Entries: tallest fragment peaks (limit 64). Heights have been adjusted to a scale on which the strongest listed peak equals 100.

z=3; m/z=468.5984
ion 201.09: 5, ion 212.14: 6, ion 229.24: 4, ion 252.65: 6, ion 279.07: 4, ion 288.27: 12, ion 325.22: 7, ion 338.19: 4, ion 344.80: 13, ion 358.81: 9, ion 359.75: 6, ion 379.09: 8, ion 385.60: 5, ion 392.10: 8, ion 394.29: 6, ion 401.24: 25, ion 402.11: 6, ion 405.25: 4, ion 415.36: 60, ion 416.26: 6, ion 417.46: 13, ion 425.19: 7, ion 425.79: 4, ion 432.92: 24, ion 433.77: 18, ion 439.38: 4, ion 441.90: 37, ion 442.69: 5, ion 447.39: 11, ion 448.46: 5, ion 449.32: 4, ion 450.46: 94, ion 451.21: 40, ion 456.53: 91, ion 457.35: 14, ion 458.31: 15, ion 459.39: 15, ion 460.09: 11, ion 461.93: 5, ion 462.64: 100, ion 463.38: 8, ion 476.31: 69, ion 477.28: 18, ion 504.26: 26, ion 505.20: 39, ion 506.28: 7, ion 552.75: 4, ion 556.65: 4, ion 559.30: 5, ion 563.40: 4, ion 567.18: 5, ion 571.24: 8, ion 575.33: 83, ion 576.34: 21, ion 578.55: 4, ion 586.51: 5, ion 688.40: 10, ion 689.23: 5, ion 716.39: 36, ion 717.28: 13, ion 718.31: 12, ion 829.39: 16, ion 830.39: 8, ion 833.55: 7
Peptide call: YDLIPNLVETVK [high]
Mods: none | Elemental formula: C65H106N14O20 | Calculated mass: 1402.7708 Da | Error: +1.8 ppm | Intensity explained: 55% | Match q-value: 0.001 | Neutral mass: 1402.773 Da
Assigned peaks: 279.07: b2; 288.27: y5++; 344.80: y6++; 358.81: b6++; 392.10: b3; 415.36: b7++; 450.46: y8++; 458.31: y4-H2O; 462.64: p-H2O+++; 476.31: y4; 505.20: b4; 506.28: b4 isotope; 563.40: y10++; 575.33: y5; 576.34: y5 isotope; 688.40: y6; 689.23: y6 isotope; 716.39: b6; 717.28: b6 isotope; 829.39: b7; 830.39: b7 isotope

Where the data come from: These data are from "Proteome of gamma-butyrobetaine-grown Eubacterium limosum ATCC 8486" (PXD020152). The sample material stems from Eubacterium limosum. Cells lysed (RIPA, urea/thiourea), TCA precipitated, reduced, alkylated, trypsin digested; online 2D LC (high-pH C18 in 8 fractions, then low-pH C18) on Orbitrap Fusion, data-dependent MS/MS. Recorded for this sample: strain: ATCC 8486; genome: CP019962.1; material: cells; treatment: gamma-butyrobetaine as growth substrate; dose: 50 mM; medium: defined anaerobic low salt medium. Enzyme: trypsin. Acquired on Orbitrap Fusion. MS2 resolution: low (0.5 m/z tolerance).